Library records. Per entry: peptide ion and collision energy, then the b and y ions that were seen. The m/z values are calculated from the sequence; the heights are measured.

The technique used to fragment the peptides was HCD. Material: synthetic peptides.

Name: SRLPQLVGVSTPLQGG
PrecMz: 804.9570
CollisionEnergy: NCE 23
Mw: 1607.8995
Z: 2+
peaks:
- [471.26, 100, "y5+"]
- [794.49, 73, "b7+"]
- [1138.66, 65, "b11+"]
- [738.93, 49, "b14++"]
- [950.58, 44, "b9+"]
- [815.43, 38, "y9+"]
- [261.12, 30, "y3+"]
- [659.34, 26, "y7+"]
- [1348.79, 20, "b13+"]
- [695.42, 18, "b6+"]
- [767.44, 18, "b15++"]
- [572.30, 16, "y6+"]
- [357.22, 12, "b3+"]
- [1037.61, 12, "b10+"]
- [674.90, 8, "b13++"]
- [582.34, 7, "b5+"]
- [914.49, 7, "y10+"]
- [851.51, 6, "b8+"]
- [244.14, 5, "b2+"]
- [758.40, 5, "y8+"]
- [618.36, 4, "b12++"]
- [1252.69, 4, "y13+"]
- [475.79, 3, "b9++"]
- [1027.58, 3, "y11+"]
- [1365.77, 3, "y14+"]
- [569.83, 2, "b11++"]
- [374.20, 1, "y4+"]

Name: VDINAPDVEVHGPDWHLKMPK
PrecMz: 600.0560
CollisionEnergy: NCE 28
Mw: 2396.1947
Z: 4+
peaks:
- [628.99, 100, "y16+++"]
- [942.97, 59, "y16++"]
- [718.69, 34, "b19+++"]
- [215.10, 28, "b2+"]
- [652.66, 22, "y17+++"]
- [244.17, 13, "y2+"]
- [470.27, 13, "y7++"]
- [673.35, 13, "y11++"]
- [894.45, 13, "y15++"]
- [978.49, 11, "y17++"]
- [836.94, 10, "y14++"]
- [604.82, 9, "y10++"]
- [1035.51, 9, "y18++"]
- [513.27, 8, "b5+"]
- [722.88, 8, "y12++"]
- [787.40, 8, "y13++"]
- [328.19, 6, "b3+"]
- [558.29, 6, "y14+++"]
- [690.68, 5, "y18+++"]
- [751.04, 5, "b20+++"]
- [375.21, 4, "y3+"]
- [442.23, 4, "b4+"]
- [616.39, 3, "y5+"]
- [939.52, 3, "y7+"]
- [1208.62, 3, "y10+"]
- [147.11, 2, "y1+"]
- [503.30, 2, "y4+"]
- [576.31, 1, "y9++"]

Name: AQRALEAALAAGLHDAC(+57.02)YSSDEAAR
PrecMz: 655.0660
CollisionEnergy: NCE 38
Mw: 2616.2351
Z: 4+
peaks:
- [811.44, 100, "b8+"]
- [175.12, 83, "y1+"]
- [740.40, 69, "b7+"]
- [446.24, 47, "y4+"]
- [735.33, 44, "y7+"]
- [669.37, 37, "b6+"]
- [648.29, 32, "y6+"]
- [1244.48, 32, "y11+"]
- [691.28, 31, "y12++"]
- [744.90, 30, "b15++"]
- [317.19, 25, "y3+"]
- [1129.46, 24, "y10+"]
- [898.39, 23, "y8+"]
- [561.26, 21, "y5+"]
- [406.22, 19, "b8++"]
- [370.71, 17, "b7++"]
- [1058.42, 17, "y9+"]
- [847.37, 16, "y16++"]
- [924.53, 16, "b9+"]
- [200.10, 12, "b2+"]
- [335.19, 12, "b6++"]
- [776.33, 12, "y14++"]
- [498.29, 11, "b10++"]
- [540.33, 11, "b5+"]
- [1236.71, 11, "b13+"]
- [246.16, 9, "y2+"]
- [427.24, 9, "b4+"]
- [1381.54, 9, "y12+"]
- [356.20, 8, "b3+"]
- [780.42, 8, "b16++"]
- [860.43, 8, "b17++"]

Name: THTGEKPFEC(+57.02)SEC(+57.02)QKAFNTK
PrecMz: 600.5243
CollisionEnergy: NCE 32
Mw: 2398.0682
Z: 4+
peaks:
- [239.11, 100, "b2+"]
- [720.99, 68, "y18+++"]
- [873.38, 45, "y14++"]
- [580.31, 35, "y5+"]
- [687.31, 23, "y17+++"]
- [582.59, 21, "y14+++"]
- [708.40, 17, "y6+"]
- [751.32, 17, "y12++"]
- [824.86, 17, "y13++"]
- [147.11, 15, "y1+"]
- [509.27, 13, "y4+"]
- [686.80, 13, "y11++"]
- [248.16, 12, "y2+"]
- [340.16, 10, "b3+"]
- [498.75, 9, "y8++"]
- [526.23, 8, "b5+"]
- [654.32, 8, "b6+"]
- [362.20, 7, "y3+"]
- [606.79, 6, "y10++"]
- [625.29, 6, "y15+++"]
- [702.30, 6, "b12++"]
- [563.27, 5, "y9++"]
- [996.49, 5, "y8+"]
- [782.31, 4, "b13++"]
- [937.43, 4, "y15++"]
- [1125.54, 4, "y9+"]
- [846.34, 3, "b14++"]
- [1372.60, 3, "y11+"]
- [354.71, 2, "y6++"]
- [376.19, 2, "b7++"]
- [514.25, 2, "b9++"]
- [630.94, 2, "b16+++"]
- [637.78, 2, "b11++"]
- [836.46, 2, "y7+"]
- [1212.57, 2, "y10+"]

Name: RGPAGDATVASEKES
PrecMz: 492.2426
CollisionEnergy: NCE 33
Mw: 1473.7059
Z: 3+
peaks:
- [554.27, 100, "b6+"]
- [726.35, 95, "b8+"]
- [650.30, 90, "y6+"]
- [625.31, 72, "b7+"]
- [579.26, 57, "y5+"]
- [363.19, 43, "y3+"]
- [363.68, 28, "b8++"]
- [492.23, 19, "y4+"]
- [749.37, 19, "y7+"]
- [825.42, 19, "b9+"]
- [382.22, 17, "b4+"]
- [439.24, 16, "b5+"]
- [106.05, 11, "y1+"]
- [313.16, 9, "b7++"]
- [277.64, 7, "b6++"]
- [685.34, 5, "b14++"]
- [325.65, 4, "y6++"]
- [850.42, 4, "y8+"]
- [214.13, 3, "b2+"]
- [896.46, 3, "b10+"]
- [1112.53, 3, "b12+"]
- [220.12, 2, "b5++"]
- [235.09, 2, "y2+"]
- [375.19, 2, "y7++"]
- [413.21, 2, "b9++"]
- [290.13, 1, "y5++"]
- [448.73, 1, "b10++"]

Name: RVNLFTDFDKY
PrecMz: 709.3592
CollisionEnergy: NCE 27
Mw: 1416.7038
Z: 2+
peaks:
- [1108.54, 100, "b9+"]
- [846.45, 66, "b7+"]
- [310.18, 45, "y2+"]
- [993.52, 34, "b8+"]
- [630.37, 27, "b5+"]
- [572.27, 23, "y4+"]
- [731.42, 17, "b6+"]
- [483.30, 15, "b4+"]
- [425.20, 13, "y3+"]
- [618.82, 8, "b10++"]
- [182.08, 7, "y1+"]
- [370.22, 5, "b3+"]
- [788.35, 5, "y6+"]
- [1236.64, 5, "b10+"]
- [687.30, 4, "y5+"]
- [256.18, 2, "b2+"]
- [315.69, 2, "b5++"]
- [935.41, 2, "y7+"]
- [366.21, 1, "b6++"]
- [423.73, 1, "b7++"]
- [554.77, 1, "b9++"]

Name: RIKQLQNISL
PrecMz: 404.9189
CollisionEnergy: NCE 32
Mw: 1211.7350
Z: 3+
peaks:
- [132.10, 100, "y1+"]
- [441.27, 49, "b7++"]
- [219.13, 29, "y2+"]
- [270.19, 20, "b2+"]
- [526.35, 16, "b4+"]
- [767.49, 16, "b6+"]
- [398.29, 11, "b3+"]
- [881.53, 11, "b7+"]
- [384.25, 10, "b6++"]
- [639.43, 8, "b5+"]
- [320.22, 5, "b5++"]